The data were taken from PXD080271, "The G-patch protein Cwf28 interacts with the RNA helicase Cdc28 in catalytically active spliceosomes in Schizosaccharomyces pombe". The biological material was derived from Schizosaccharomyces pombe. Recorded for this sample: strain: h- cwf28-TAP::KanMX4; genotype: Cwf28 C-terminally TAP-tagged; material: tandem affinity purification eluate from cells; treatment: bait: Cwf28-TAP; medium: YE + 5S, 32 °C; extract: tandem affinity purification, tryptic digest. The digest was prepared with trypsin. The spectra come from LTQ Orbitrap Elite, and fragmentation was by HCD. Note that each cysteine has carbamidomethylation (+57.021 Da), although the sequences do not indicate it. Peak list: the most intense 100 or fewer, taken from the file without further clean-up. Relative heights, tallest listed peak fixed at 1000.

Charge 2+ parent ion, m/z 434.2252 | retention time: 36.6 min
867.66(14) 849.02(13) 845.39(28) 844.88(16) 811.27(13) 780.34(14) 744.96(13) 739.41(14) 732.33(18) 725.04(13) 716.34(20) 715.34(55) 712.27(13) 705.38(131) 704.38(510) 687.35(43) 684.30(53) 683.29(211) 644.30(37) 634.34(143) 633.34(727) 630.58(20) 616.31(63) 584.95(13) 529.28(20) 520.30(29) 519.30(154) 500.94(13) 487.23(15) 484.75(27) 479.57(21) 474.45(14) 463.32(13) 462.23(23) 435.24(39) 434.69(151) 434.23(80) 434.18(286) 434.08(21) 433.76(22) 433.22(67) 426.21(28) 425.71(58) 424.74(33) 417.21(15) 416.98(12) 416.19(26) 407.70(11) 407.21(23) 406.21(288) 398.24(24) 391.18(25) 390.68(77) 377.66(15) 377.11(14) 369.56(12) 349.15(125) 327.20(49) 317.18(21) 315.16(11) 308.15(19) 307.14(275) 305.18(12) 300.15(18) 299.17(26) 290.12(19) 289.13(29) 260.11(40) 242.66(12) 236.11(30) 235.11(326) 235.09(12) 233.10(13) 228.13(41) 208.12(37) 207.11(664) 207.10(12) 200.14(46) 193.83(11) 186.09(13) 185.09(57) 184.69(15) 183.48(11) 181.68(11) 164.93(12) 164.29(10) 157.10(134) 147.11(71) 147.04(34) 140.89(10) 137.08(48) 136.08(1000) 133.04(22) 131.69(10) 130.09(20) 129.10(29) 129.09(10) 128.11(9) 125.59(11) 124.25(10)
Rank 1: YANIVCK
Match confidence: 99%
Mass error: +4.4 ppm
From protein: Small ribosomal subunit protein uS13A (rps1801, P0CT66)
Location: 40-46
Peak labels: 129.10: y(1)-H2O+; 130.09: y(1)-NH3+; 133.04: imm(C(cam)); 136.08: imm(Y); 137.08: imm(Y) isotope; 147.11: y(1)+; 186.09: int. AN; 200.14: int. NI-CO; 207.11: a(2)+; 208.12: a(2)+ isotope; 228.13: int. NI; 235.11: b(2)+; 236.11: b(2)+ isotope; 260.11: int. VC; 289.13: y(2)-H2O+; 290.12: y(2)-NH3+; 299.17: int. ANI; 307.14: y(2)+; 308.15: y(2)+ isotope; 317.18: y(5)++; 327.20: int. NIV; 349.15: b(3)+; 398.24: int. ANIV; 406.21: y(3)+; 407.21: y(3)+ isotope; 425.71: p-NH3++; 426.21: p-NH3++ isotope; 462.23: b(4)+; 487.23: int. NIVC; 519.30: y(4)+; 520.30: y(4)+ isotope; 616.31: y(5)-NH3+; 633.34: y(5)+; 634.34: y(5)+ isotope; 687.35: y(6)-NH3+; 704.38: y(6)+; 705.38: y(6)+ isotope